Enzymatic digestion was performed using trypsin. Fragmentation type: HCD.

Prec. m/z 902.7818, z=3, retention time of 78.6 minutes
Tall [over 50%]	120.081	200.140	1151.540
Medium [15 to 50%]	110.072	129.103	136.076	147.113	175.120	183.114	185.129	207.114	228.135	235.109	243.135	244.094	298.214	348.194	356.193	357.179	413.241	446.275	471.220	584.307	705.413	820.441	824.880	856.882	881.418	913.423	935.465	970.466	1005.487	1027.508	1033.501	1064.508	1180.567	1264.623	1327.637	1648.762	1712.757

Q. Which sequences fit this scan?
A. NLQDIIAILGM[+15.9949]DELSEDDKMTVAR
Match confidence: 99%

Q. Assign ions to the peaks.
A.
- 175.12: y1+
- 446.28: y4+
- 705.41: y6+
- 820.44: y7+
- 935.47: y8+
- 1064.51: y9+
- 1151.54: y10+
- 1264.62: y11+
- 1712.76: y15+
- 856.88: y15++
- 913.42: y16++
- 1005.49: y18++
- 228.14: b2+
- 356.19: b3+
- 471.22: b4+
- 584.31: b5+
- 1648.76: y15-CH4SO+
- 824.88: y15-CH4SO++
- 881.42: y16-CH4SO++
- 200.14: a2+
- 185.13: int IA
- 243.14: int EL
- 244.09: int QD
- 298.21: int IIA
- 357.18: int LQD
- 413.24: int DIIA

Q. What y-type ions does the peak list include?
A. y1, y4, y6, y7, y8, y9, y10, y11, y15, y16 and y18.